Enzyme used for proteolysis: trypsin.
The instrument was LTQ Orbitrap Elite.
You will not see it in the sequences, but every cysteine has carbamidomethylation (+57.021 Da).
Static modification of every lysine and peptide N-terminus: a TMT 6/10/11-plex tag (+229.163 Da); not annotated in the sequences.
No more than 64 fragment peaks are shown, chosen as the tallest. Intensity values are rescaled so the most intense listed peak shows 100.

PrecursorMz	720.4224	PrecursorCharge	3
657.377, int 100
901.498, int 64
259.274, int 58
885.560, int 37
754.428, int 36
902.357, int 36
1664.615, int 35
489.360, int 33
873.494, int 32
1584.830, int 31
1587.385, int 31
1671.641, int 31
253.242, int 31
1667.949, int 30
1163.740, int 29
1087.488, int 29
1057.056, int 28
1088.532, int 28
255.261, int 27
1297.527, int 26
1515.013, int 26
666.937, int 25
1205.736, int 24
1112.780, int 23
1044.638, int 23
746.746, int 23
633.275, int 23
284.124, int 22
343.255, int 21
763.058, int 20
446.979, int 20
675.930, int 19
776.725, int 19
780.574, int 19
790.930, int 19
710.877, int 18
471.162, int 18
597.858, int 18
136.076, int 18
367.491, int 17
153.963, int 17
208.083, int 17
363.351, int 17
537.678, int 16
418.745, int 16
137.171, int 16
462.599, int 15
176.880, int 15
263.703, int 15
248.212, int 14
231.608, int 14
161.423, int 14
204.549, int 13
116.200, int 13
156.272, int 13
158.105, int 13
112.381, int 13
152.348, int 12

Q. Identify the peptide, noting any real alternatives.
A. LAQDPFPLYPGEILK - confident, 99%

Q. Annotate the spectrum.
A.
657.377	b4
901.498	b6
885.560	y6
754.428	b5
489.360	y2
873.494	y13++
284.124	internal PGE
343.255	b1
136.076	immonium Y

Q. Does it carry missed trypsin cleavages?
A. Missed sites: 0.